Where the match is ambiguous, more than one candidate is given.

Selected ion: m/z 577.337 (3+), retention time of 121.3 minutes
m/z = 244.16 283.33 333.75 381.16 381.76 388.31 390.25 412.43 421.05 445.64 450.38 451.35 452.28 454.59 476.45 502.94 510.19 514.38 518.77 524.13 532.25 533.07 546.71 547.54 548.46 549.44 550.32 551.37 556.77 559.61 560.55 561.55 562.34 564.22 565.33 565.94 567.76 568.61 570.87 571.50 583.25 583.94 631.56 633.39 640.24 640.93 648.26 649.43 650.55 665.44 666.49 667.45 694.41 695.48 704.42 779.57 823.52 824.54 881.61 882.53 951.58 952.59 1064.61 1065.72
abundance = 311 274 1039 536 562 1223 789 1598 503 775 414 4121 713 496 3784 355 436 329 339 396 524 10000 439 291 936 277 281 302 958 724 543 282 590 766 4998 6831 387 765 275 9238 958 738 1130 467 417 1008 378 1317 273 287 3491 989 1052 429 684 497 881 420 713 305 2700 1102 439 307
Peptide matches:
- [TMTpro]-FIEEQLTNK[TMTpro] - very strong
Intensity explained: 64%
Bonds covered: 5 of 8
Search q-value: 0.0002
Observed mass: 1728.989 Da
Order not fixed by the main ion series: F1-E3, T7-N8
Peak labels: 451.35 [y1] | 333.75 [y3^2] | 779.57 [y4] | 390.25 [y4^2] | 694.41 [b3] | 823.52 [b4] | 412.43 [b4^2] | 951.58 [b5] | 476.45 [b5^2] | 1064.61 [b6] | 533.07 [b6^2] | 649.43 [y3-NH3] | 565.33 [y2 or b2] | 583.25 [y7^2 or b7^2] | 631.56 [b8-H2O^2 or y8-NH3^2] | 666.49 [y3 or a3] | 571.50 [parent-H2O^3] | 650.55 [y3-NH3+i] | 695.48 [b3+i] | 824.54 [b4+i] | 952.59 [b5+i] | 1065.72 [b6+i]

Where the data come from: The specimen is from Homo sapiens. The sample: strain: HEK293A; material: cells; extract: streptavidin pulldown of biotinylated proteins; multiplexed conditions: Galphaq(Q209L)-TurboID, Galphaq(wild type)-TurboID, TurboID-CaaX control. The digesting enzyme was trypsin. Fragmentation: CID; instrument: Orbitrap Fusion. Fragment tolerance: 0.5 m/z.